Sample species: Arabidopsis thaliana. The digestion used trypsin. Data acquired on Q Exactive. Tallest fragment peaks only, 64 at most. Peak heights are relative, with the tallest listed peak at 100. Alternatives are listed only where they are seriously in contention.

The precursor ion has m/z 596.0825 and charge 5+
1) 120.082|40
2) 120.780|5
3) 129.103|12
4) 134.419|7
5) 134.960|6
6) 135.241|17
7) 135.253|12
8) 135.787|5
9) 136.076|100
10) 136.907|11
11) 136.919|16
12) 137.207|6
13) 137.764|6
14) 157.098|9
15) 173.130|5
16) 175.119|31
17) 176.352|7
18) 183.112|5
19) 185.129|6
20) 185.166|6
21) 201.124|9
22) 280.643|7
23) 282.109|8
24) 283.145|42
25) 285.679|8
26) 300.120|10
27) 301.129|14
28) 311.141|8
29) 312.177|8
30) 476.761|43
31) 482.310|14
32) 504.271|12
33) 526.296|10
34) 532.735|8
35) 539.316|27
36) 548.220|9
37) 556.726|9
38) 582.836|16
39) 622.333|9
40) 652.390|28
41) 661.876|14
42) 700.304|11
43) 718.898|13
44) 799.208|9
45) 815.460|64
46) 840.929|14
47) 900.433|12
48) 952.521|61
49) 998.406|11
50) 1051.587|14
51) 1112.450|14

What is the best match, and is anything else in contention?
YFYHQDGSNPSDENSALVHYIQVHR
Confidence: very high

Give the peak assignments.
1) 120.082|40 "imm F"
2) 120.780|5 "?"
3) 129.103|12 "?"
4) 134.419|7 "?"
5) 134.960|6 "?"
6) 135.241|17 "?"
7) 135.253|12 "?"
8) 135.787|5 "?"
9) 136.076|100 "imm Y"
10) 136.907|11 "?"
11) 136.919|16 "?"
12) 137.207|6 "?"
13) 137.764|6 "?"
14) 157.098|9 "?"
15) 173.130|5 "?"
16) 175.119|31 "y1"
17) 176.352|7 "?"
18) 183.112|5 "?"
19) 185.129|6 "internal AL"
20) 185.166|6 "?"
21) 201.124|9 "?"
22) 280.643|7 "?"
23) 282.109|8 "internal PSD-H2O"
24) 283.145|42 "a2"
25) 285.679|8 "?"
26) 300.120|10 "internal PSD"
27) 301.129|14 "internal YH"
28) 311.141|8 "b2"
29) 312.177|8 "y2"
30) 476.761|43 "y7 2+"
31) 482.310|14 "?"
32) 504.271|12 "?"
33) 526.296|10 "y8 2+"
34) 532.735|8 "?"
35) 539.316|27 "y4"
36) 548.220|9 "b9-NH3 2+"
37) 556.726|9 "b9 2+"
38) 582.836|16 "y9 2+"
39) 622.333|9 "?"
40) 652.390|28 "y5"
41) 661.876|14 "y11 2+"
42) 700.304|11 "?"
43) 718.898|13 "y12 2+"
44) 799.208|9 "?"
45) 815.460|64 "y6"
46) 840.929|14 "y14 2+"
47) 900.433|12 "?"
48) 952.521|61 "y7"
49) 998.406|11 "b8"
50) 1051.587|14 "y8"
51) 1112.450|14 "b9"

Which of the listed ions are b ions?
b2, b8 and b9.